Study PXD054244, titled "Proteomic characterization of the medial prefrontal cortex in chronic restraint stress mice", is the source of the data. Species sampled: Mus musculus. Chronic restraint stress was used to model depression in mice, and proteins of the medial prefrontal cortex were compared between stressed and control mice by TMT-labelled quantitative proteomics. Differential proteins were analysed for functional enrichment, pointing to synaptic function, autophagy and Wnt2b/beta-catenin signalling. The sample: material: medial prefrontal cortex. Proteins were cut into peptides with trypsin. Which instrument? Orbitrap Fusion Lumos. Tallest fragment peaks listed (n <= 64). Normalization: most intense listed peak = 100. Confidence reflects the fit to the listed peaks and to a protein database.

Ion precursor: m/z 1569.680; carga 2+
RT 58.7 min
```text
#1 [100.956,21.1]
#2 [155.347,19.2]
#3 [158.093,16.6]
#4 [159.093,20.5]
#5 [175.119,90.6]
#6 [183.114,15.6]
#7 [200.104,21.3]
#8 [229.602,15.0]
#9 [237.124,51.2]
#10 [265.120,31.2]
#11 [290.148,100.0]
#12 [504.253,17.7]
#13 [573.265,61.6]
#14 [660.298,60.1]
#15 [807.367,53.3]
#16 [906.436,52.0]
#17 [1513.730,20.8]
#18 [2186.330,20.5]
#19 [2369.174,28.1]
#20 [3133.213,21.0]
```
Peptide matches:
* TYAQSQGWWTGDDEFNFAQVFSPADDR (confidence 0.90)
Elemental formula: C141H188N36O47
Calculated mass: 3137.3428 Da
Intensity explained: 76%
Cleavages seen: 7 of 26
Source protein: Secernin-1 (Scrn1, Q9CZC8)
Location: 206-232
Protein's organism: Mus musculus
Peak annotations: 158.093 y1-NH3; 159.093 imm. W; 175.119 y1; 200.104 internal-AQ; 237.124 a2; 265.120 b2; 290.148 y2; 573.265 y5; 660.298 y6; 807.367 y7; 906.436 y8